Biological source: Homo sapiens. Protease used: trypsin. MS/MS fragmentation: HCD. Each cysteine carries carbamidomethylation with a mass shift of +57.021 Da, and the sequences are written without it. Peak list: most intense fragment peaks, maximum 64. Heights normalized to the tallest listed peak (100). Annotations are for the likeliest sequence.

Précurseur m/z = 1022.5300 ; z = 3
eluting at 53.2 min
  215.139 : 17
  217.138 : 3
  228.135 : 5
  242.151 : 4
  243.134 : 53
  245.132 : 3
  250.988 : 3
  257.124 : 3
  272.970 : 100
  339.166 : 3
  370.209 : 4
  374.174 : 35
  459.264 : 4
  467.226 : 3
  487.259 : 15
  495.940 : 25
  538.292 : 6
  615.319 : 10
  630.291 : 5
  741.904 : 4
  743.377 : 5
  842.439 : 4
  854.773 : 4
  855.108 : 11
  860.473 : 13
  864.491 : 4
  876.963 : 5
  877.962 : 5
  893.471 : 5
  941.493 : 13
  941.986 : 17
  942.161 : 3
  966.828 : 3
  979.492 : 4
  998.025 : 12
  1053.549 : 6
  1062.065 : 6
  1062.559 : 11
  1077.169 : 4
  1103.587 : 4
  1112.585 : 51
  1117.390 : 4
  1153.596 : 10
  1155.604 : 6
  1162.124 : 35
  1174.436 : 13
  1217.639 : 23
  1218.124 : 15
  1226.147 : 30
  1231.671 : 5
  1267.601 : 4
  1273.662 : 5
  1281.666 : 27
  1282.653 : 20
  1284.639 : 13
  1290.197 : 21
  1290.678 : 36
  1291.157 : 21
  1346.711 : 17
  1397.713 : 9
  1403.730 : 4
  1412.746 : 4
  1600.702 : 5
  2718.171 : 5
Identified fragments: a2 = 215.14; int ML-CO = 217.14; int QV = 228.14; int LQ = 242.15; b2 = 243.13; int ML = 245.13; int QQ = 257.12; int LQQ = 370.21; b3 = 374.17; a4 = 459.26; b4 = 487.26; b5 = 615.32; b6 = 743.38; b7 = 842.44; y7 = 860.47; y15^2 = 876.96; y16^2 = 941.49; y17^2 = 998.03; b9-H2O = 1053.55; y18^2 = 1062.07; y18^2 isotope = 1062.56; y9 = 1103.59; y19^2 = 1112.59; y20-NH3^2 = 1153.60; y20^2 = 1162.12; y21-NH3^2 = 1217.64; y21^2 = 1226.15; y10 = 1231.67; y22-NH3^2 = 1281.67; y22^2 = 1290.20; y23^2 = 1346.71; y24-NH3^2 = 1403.73
Putative IDs: {"LEMLQQVTQLEAAEHLQSRPPQMLFK": "strong"}
Chemical formula: C135H221N37O40S2
Precursor mass error: -5.1 ppm
Share of listed intensity explained: 55%
Residues the ladder does not order: L1-E2, A12-L16, S18-R19, P20-K26